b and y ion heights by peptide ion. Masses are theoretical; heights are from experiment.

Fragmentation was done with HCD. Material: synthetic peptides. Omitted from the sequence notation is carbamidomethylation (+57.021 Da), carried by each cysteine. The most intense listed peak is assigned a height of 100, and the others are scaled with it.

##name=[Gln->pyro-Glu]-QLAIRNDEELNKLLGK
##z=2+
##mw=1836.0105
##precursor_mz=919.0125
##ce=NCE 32
m/e | rel_int [%] | Ion
:-: | :-: | :-:
147.11 | 18 | y1
204.13 | 66 | y2
296.16 | 5 | b3
317.22 | 99 | y3
409.24 | 8 | b4
430.30 | 59 | y4
462.23 | 2 | b8^2
526.75 | 4 | b9^2
558.40 | 15 | y5
565.35 | 13 | b5
672.44 | 9 | y6
679.39 | 5 | b6
704.36 | 9 | b12^2
714.89 | 1 | y12^2
760.91 | 100 | b13^2
785.52 | 5 | y7
794.42 | 43 | b7
817.45 | 36 | b14^2
845.96 | 5 | b15^2
914.57 | 3 | y8
923.46 | 27 | b8
1043.61 | 6 | y9
1052.50 | 68 | b9
1165.58 | 51 | b10
1272.68 | 2 | y11
1279.63 | 60 | b11
1407.72 | 44 | b12
1428.78 | 1 | y12
1520.81 | 14 | b13
1633.89 | 4 | b14

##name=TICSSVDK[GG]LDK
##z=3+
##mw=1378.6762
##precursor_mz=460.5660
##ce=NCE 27
m/e | rel_int [%] | Ion
:-: | :-: | :-:
147.11 | 23 | y1
215.14 | 43 | b2
262.14 | 32 | y2
309.18 | 5 | y4^2
366.70 | 7 | y5^2
375.17 | 11 | b3
375.22 | 28 | y3
416.23 | 5 | y6^2
459.75 | 5 | y7^2
462.20 | 4 | b4
503.26 | 6 | y8^2
583.28 | 100 | y9^2
617.36 | 31 | y4
639.82 | 6 | y10^2
732.39 | 93 | y5
831.46 | 26 | y6
918.49 | 53 | y7
1005.52 | 29 | y8

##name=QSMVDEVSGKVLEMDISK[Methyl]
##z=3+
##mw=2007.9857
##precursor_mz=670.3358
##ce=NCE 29
m/e | rel_int [%] | Ion
:-: | :-: | :-:
161.13 | 2 | y1
216.10 | 13 | b2
248.16 | 7 | y2
347.14 | 3 | b3
361.24 | 16 | y3
476.27 | 6 | y4
538.80 | 2 | y9^2
567.32 | 12 | y10^2
607.31 | 14 | y5
610.83 | 30 | y11^2
660.37 | 28 | y12^2
724.89 | 27 | y13^2
736.35 | 24 | y6
782.40 | 100 | y14^2
831.93 | 37 | y15^2
849.44 | 45 | y7
897.45 | 30 | y16^2
940.97 | 21 | y17^2
948.51 | 33 | y8
1133.62 | 10 | y10
1220.66 | 11 | y11

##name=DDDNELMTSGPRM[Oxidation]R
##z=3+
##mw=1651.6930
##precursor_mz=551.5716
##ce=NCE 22
m/e | rel_int [%] | Ion
:-: | :-: | :-:
231.06 | 33 | b2
316.67 | 4 | y5^2
346.09 | 14 | b3
360.18 | 8 | y6^2
410.71 | 28 | y7^2
460.13 | 8 | b4
476.23 | 68 | y8^2
532.77 | 100 | y9^2
589.17 | 15 | b5
597.29 | 44 | y10^2
654.31 | 46 | y11^2
702.26 | 3 | b6
711.83 | 91 | y12^2
769.34 | 3 | y13^2

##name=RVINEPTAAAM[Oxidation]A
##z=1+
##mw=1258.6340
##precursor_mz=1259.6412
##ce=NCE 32
m/e | rel_int [%] | Ion
:-: | :-: | :-:
369.26 | 7 | b3
483.30 | 15 | b4
612.35 | 100 | b5
648.30 | 14 | y7
810.45 | 8 | b7
881.48 | 6 | b8
952.52 | 9 | b9
1023.56 | 9 | b10
1170.59 | 6 | b11

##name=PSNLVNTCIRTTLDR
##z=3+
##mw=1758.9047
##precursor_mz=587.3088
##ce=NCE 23
m/e | rel_int [%] | Ion
:-: | :-: | :-:
185.09 | 29 | b2
299.14 | 14 | b3
412.22 | 29 | b4
625.33 | 57 | b6
674.85 | 100 | y11^2
731.40 | 29 | y12^2
788.42 | 86 | y13^2
831.93 | 86 | y14^2

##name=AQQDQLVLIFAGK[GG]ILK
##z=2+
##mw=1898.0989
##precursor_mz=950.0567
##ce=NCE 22
m/e | rel_int [%] | Ion
:-: | :-: | :-:
147.11 | 9 | y1
200.10 | 7 | b2
260.20 | 10 | y2
328.16 | 8 | b3
373.28 | 8 | y3
443.19 | 7 | b4
571.25 | 12 | b5
615.42 | 8 | y4
672.44 | 30 | y5
684.33 | 36 | b6
743.48 | 27 | y6
783.40 | 46 | b7
850.51 | 32 | y14^2
877.00 | 9 | b15^2
890.55 | 100 | y7
896.48 | 38 | b8
1003.63 | 54 | y8
1009.57 | 52 | b9
1116.71 | 87 | y9
1156.64 | 16 | b10
1215.78 | 62 | y10
1227.67 | 14 | b11
1328.87 | 22 | y11
1456.93 | 12 | y12
1571.95 | 8 | y13
1639.92 | 6 | b14

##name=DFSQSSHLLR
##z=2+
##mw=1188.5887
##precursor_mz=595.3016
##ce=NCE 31
m/e | rel_int [%] | Ion
:-: | :-: | :-:
175.12 | 23 | y1
263.10 | 41 | b2
288.20 | 19 | y2
350.13 | 12 | b3
356.71 | 5 | y6^2
401.29 | 19 | y3
420.74 | 8 | y7^2
464.25 | 71 | y8^2
478.19 | 1 | b4
537.79 | 22 | y9^2
538.35 | 21 | y4
565.23 | 3 | b5
625.38 | 38 | y5
712.41 | 100 | y6
789.32 | 5 | b7
840.47 | 41 | y7
902.40 | 6 | b8
927.50 | 89 | y8
1015.48 | 5 | b9

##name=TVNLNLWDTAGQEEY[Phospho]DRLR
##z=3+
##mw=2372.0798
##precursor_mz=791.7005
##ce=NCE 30
m/e | rel_int [%] | Ion
:-: | :-: | :-:
175.12 | 12 | y1
201.12 | 34 | b2
288.20 | 4 | y2
315.17 | 40 | b3
428.25 | 4 | b4
444.30 | 15 | y3
623.27 | 15 | y9^2
655.38 | 5 | b6
658.79 | 9 | y10^2
709.31 | 46 | y11^2
766.82 | 38 | y12^2
859.86 | 100 | y13^2
916.40 | 57 | y14^2
931.40 | 5 | y6
973.43 | 73 | y15^2
1029.97 | 31 | y16^2
1060.45 | 5 | y7
1086.99 | 85 | y17^2
1245.53 | 5 | y9